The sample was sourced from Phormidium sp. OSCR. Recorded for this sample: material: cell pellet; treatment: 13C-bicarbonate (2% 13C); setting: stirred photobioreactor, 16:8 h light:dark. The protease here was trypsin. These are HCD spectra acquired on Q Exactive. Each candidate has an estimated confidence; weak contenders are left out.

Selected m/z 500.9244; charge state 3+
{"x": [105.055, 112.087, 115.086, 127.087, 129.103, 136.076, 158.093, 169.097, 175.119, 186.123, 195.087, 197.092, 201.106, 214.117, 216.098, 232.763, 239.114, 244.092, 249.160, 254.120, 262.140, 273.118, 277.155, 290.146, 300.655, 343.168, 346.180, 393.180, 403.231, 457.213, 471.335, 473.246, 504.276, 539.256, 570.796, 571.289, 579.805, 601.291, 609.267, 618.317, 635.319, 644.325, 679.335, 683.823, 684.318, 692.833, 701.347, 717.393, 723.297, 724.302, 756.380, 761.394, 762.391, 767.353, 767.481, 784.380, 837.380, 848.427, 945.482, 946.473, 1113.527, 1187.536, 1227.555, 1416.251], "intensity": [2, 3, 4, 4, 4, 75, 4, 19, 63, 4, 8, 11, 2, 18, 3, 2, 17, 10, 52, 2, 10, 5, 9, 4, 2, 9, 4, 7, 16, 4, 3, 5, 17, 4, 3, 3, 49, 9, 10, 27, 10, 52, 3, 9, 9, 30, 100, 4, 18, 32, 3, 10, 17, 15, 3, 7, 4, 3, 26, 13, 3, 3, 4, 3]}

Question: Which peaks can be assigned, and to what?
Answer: 112.09 R-NH3 immonium; 158.09 y1-NH3+; 175.12 y1+; 186.12 a2+; 197.09 b2-NH3+; 214.12 b2+; 216.10 int NT; 244.09 int NE; 273.12 y2-NH3+; 290.15 y2+; 300.66 y5-H2O++; 403.23 y3+; 457.21 int NEGR; 473.25 y8++; 504.28 y4+; 539.26 b5-NH3+; 570.80 y10-H2O++; 571.29 y10-NH3++; 579.81 y10++; 601.29 y5-NH3+; 618.32 y5+; 635.32 b6-H2O+; 644.33 y11++; 692.83 y12-NH3++; 701.35 y12++; 717.39 y6+; 756.38 a7+; 767.35 b7-NH3+; 784.38 b7+; 848.43 y7+; 945.48 y8+

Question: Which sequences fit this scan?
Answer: VNEGRPMVNTIDR
Probability correct: 0.99

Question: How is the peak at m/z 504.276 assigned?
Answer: The annotation at m/z 504.276 is y4+, which stands for the last 4 residues (TIDR), charge 1+.

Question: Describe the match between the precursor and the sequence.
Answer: With a calculated m/z of 500.9244, the error comes to -0.1 ppm.

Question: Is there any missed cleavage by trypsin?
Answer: No.

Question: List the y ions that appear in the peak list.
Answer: y1, y2, y3, y4, y5, y6, y7, y8, y10, y11 and y12.